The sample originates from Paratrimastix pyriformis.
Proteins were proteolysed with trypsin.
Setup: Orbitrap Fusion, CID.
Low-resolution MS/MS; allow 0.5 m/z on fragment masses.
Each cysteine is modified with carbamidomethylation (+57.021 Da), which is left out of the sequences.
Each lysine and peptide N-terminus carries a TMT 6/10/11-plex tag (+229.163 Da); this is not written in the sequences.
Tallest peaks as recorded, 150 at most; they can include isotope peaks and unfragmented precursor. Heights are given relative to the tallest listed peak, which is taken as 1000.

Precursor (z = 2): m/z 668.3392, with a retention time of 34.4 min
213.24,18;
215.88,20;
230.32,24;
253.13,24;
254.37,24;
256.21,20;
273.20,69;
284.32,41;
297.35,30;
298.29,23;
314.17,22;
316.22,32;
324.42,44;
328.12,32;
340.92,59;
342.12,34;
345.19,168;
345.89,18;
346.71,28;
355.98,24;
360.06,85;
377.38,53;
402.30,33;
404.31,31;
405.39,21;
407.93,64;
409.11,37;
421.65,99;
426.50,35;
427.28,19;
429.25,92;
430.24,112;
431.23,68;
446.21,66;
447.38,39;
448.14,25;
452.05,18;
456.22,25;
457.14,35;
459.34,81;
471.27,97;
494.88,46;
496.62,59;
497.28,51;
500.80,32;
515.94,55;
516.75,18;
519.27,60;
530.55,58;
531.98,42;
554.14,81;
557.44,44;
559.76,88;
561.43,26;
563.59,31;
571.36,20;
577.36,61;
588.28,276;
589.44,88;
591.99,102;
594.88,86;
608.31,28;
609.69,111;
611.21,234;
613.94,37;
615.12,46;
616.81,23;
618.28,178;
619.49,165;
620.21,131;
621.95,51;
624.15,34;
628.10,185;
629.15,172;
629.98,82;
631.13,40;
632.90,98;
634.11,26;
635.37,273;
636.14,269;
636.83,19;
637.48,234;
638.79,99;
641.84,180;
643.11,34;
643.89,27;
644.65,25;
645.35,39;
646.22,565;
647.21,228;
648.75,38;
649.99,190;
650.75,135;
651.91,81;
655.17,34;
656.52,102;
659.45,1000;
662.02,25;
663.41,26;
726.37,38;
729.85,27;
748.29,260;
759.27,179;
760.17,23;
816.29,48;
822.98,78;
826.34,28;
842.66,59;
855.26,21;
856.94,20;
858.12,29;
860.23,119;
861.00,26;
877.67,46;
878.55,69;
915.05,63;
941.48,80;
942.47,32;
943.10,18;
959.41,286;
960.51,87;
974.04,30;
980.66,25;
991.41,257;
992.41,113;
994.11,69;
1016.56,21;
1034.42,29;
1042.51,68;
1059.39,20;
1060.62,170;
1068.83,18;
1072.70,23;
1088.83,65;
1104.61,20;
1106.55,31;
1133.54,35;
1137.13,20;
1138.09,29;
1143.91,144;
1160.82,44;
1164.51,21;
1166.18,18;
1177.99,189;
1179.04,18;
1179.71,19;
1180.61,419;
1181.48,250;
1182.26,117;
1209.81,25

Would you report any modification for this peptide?
No, nothing to report.

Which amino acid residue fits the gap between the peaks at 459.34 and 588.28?
Spacing 128.94 -> glutamate (E), residue mass 129.04.

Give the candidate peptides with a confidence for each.
DNEGNTVTTR (99%)

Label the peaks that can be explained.
577.36 y5; 748.29 y7; 991.41 y9; 345.19 b1; 459.34 b2; 588.28 b3; 645.35 b4; 759.27 b5; 959.41 b7; 941.48 b7-H2O; 1042.51 b8-H2O; 659.45 prec-H2O²⁺; 589.44 b3 13C; 760.17 b5 13C; 960.51 b7 13C; 992.41 y9 13C

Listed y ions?
y5, y7 and y9.

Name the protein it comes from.
Transmembrane protein 43 (PAPYR_4636, A0ABQ8UJD6), residues 127 to 136 (other genes whose proteins hold it: 1).

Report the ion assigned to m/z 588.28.
The ion b3 gives the peak at m/z 588.28; it corresponds to the first 3 residues (DNE), charge 1+.